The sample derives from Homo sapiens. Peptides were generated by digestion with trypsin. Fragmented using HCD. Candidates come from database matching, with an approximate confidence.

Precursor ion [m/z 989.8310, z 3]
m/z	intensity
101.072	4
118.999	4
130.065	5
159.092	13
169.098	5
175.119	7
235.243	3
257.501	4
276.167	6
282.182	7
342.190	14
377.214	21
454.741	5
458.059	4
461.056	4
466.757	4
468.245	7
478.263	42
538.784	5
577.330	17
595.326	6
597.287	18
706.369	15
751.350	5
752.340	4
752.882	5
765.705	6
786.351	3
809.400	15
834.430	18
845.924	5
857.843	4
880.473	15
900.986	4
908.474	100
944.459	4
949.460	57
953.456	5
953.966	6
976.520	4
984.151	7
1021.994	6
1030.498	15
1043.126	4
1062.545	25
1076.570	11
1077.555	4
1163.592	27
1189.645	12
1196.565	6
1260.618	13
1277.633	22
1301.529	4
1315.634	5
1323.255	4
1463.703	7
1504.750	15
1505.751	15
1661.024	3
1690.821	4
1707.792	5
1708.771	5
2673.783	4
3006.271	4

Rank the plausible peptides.
1. NARPSPWVPALADEWNTLDQEVTTTR (very high)

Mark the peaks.
908.47 = b8; 949.46 = y8; 478.26 = y4; 1163.59 = y10; 1062.55 = y9; 1277.63 = y11; 377.21 = y3; 834.43 = y7; 597.29 = PALADE internal; 577.33 = y5; 1505.75 = b14 M+1; 880.47 = a8; 1504.75 = b14; 1030.50 = y18++; 809.40 = b7; 706.37 = y6; 342.19 = b3; 1260.62 = y11-NH3; 159.09 = imm W; 1189.65 = b11; 1076.57 = b10; 468.25 = PALAD internal; 282.18 = PAL internal; 984.15 = parent-NH3+++; 175.12 = y1; 1463.70 = y12; 953.97 = b17++ M+1; 1021.99 = y18-NH3++; 276.17 = y2; 595.33 = b11++; 752.88 = b14++; 845.92 = b15++; 1707.79 = y14; 454.74 = b8++; 953.46 = b17++; 538.78 = b10++; 169.10 = PA internal; 101.07 = imm Q; 944.46 = b17-H2O++; 1690.82 = b15

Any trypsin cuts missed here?
No missed sites.

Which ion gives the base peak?
What appears at m/z 908.474 is b8, namely the first 8 residues (NARPSPWV), charge 1+.